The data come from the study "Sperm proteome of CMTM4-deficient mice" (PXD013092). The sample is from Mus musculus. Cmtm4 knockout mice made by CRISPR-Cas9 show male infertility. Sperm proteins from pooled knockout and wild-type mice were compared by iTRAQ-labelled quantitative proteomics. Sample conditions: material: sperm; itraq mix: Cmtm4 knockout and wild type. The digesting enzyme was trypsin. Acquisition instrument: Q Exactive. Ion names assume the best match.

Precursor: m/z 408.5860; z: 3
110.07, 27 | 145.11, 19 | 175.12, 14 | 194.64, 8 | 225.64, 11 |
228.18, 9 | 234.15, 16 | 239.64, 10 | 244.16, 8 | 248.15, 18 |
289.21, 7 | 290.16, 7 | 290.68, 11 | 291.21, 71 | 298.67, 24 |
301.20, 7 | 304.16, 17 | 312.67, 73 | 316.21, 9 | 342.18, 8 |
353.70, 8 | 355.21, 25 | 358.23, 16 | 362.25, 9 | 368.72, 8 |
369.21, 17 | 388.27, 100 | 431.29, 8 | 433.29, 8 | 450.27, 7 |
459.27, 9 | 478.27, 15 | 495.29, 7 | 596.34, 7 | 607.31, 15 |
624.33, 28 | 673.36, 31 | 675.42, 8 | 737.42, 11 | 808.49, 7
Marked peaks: y1 291.21, y2 388.27, y2²⁺ 194.64, b2 358.23, b3 495.29, b3²⁺ 248.15, b4 624.33, b4²⁺ 312.67, b5 737.42, b5²⁺ 369.21, b3-NH3 478.27, b3-NH3²⁺ 239.64, b4-NH3 607.31, b4-NH3²⁺ 304.16, a4 596.34, imm H 110.07, cleaved tag 145.11
Possible peptides: {"(itraq4)-GRHEIVPK(itraq4)": "99%"}
Mods: an iTRAQ 4-plex tag on the N-terminus and an iTRAQ 4-plex tag on K8
Formula: C49[13C]6H94N16[15N]2O13
Precursor mass error: -2.3 ppm
Intensity explained: 64%
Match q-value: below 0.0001
From protein: Proteasome subunit alpha type-3 (Psma3, O70435)
Order taken from the database: G1-R2